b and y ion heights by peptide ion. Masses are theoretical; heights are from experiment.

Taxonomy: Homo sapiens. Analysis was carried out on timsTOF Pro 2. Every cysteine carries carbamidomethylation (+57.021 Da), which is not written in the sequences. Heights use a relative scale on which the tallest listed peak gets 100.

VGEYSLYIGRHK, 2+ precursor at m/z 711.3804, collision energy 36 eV
BEGIN PEAKS
m/z: 286.140; Int: 53 = b(3)
m/z: 449.203; Int: 54 = b(4)
m/z: 497.294; Int: 43 = y(4)
m/z: 610.378; Int: 93 = y(5)
m/z: 649.319; Int: 18 = b(6)
m/z: 773.442; Int: 80 = y(6)
m/z: 812.383; Int: 29 = b(7)
m/z: 886.526; Int: 100 = y(7)
m/z: 925.467; Int: 53 = b(8)
m/z: 973.558; Int: 83 = y(8)
m/z: 982.488; Int: 46 = b(9)
m/z: 1136.621; Int: 25 = y(9)
m/z: 1138.589; Int: 23 = b(10)
m/z: 1275.648; Int: 11 = b(11)
END PEAKS

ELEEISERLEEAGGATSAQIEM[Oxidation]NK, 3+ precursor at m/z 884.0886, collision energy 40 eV
BEGIN PEAKS
m/z: 372.177; Int: 18 = b(3)
m/z: 408.191; Int: 54 = y(3)
m/z: 425.210; Int: 43 = y(7) 2+
m/z: 501.219; Int: 28 = b(4)
m/z: 519.250; Int: 100 = y(9) 2+
m/z: 537.234; Int: 34 = y(4)
m/z: 554.769; Int: 44 = y(10) 2+
m/z: 611.790; Int: 36 = y(12) 2+
m/z: 614.303; Int: 37 = b(5)
m/z: 614.806; Int: 31 = b(10) 2+
m/z: 647.309; Int: 5 = y(13) 2+
m/z: 650.318; Int: 50 = y(5)
m/z: 679.328; Int: 28 = b(11) 2+
m/z: 701.335; Int: 49 = b(6)
m/z: 711.830; Int: 39 = y(14) 2+
m/z: 714.846; Int: 31 = b(12) 2+
m/z: 743.357; Int: 46 = b(13) 2+
m/z: 771.868; Int: 31 = b(14) 2+
m/z: 776.351; Int: 16 = y(15) 2+
m/z: 778.376; Int: 30 = y(6)
m/z: 807.386; Int: 17 = b(15) 2+
m/z: 849.413; Int: 41 = y(7)
m/z: 857.910; Int: 62 = b(16) 2+
m/z: 936.445; Int: 38 = y(8)
m/z: 936.945; Int: 19 = b(18) 2+
m/z: 986.479; Int: 17 = b(8)
m/z: 1000.974; Int: 24 = b(19) 2+
m/z: 1018.981; Int: 46 = y(19) 2+
m/z: 1037.493; Int: 26 = y(9)
m/z: 1057.516; Int: 43 = b(20) 2+
m/z: 1075.523; Int: 18 = y(20) 2+
m/z: 1099.563; Int: 13 = b(9)
m/z: 1108.530; Int: 31 = y(10)
m/z: 1140.045; Int: 42 = y(21) 2+
m/z: 1165.552; Int: 11 = y(11)
m/z: 1195.555; Int: 38 = b(22) 2+
m/z: 1204.566; Int: 33 = y(22) 2+
m/z: 1222.573; Int: 15 = y(12)
m/z: 1228.606; Int: 25 = b(10)
m/z: 1293.610; Int: 45 = y(13)
m/z: 1357.648; Int: 25 = b(11)
m/z: 1428.685; Int: 26 = b(12)
m/z: 1485.707; Int: 25 = b(13)
m/z: 1613.765; Int: 23 = b(15)
END PEAKS

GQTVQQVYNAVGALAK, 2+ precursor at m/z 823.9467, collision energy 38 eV
BEGIN PEAKS
m/z: 287.135; Int: 15 = b(3)
m/z: 331.234; Int: 3 = y(3)
m/z: 386.203; Int: 23 = b(4)
m/z: 402.271; Int: 9 = y(4)
m/z: 459.293; Int: 12 = y(5)
m/z: 514.262; Int: 23 = b(5)
m/z: 558.361; Int: 19 = y(6)
m/z: 629.398; Int: 10 = y(7)
m/z: 642.321; Int: 15 = b(6)
m/z: 741.389; Int: 37 = b(7)
m/z: 743.441; Int: 31 = y(8)
m/z: 904.452; Int: 12 = b(8)
m/z: 906.504; Int: 100 = y(9)
m/z: 1005.573; Int: 54 = y(10)
m/z: 1018.495; Int: 5 = b(9)
m/z: 1089.532; Int: 6 = b(10)
m/z: 1133.631; Int: 36 = y(11)
m/z: 1188.601; Int: 8 = b(11)
m/z: 1245.622; Int: 1 = b(12)
m/z: 1261.690; Int: 39 = y(12)
m/z: 1316.659; Int: 3 = b(13)
m/z: 1360.758; Int: 2 = y(13)
m/z: 1429.743; Int: 2 = b(14)
m/z: 1461.806; Int: 3 = y(14)
m/z: 1500.781; Int: 2 = b(15)
END PEAKS

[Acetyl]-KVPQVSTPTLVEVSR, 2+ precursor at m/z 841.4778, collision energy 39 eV
BEGIN PEAKS
m/z: 262.151; Int: 22 = y(2)
m/z: 270.181; Int: 26 = b(2)
m/z: 361.219; Int: 40 = y(3)
m/z: 490.262; Int: 38 = y(4)
m/z: 495.293; Int: 37 = b(4)
m/z: 589.330; Int: 16 = y(5)
m/z: 594.361; Int: 16 = b(5)
m/z: 681.393; Int: 18 = b(6)
m/z: 702.414; Int: 34 = y(6)
m/z: 782.441; Int: 32 = b(7)
m/z: 803.462; Int: 6 = y(7)
m/z: 900.515; Int: 100 = y(8)
m/z: 1001.563; Int: 82 = y(9)
m/z: 1088.595; Int: 54 = y(10)
m/z: 1187.663; Int: 34 = y(11)
m/z: 1192.694; Int: 20 = b(11)
m/z: 1315.722; Int: 27 = y(12)
m/z: 1412.774; Int: 37 = y(13)
m/z: 1420.805; Int: 20 = b(13)
m/z: 1511.843; Int: 6 = y(14)
END PEAKS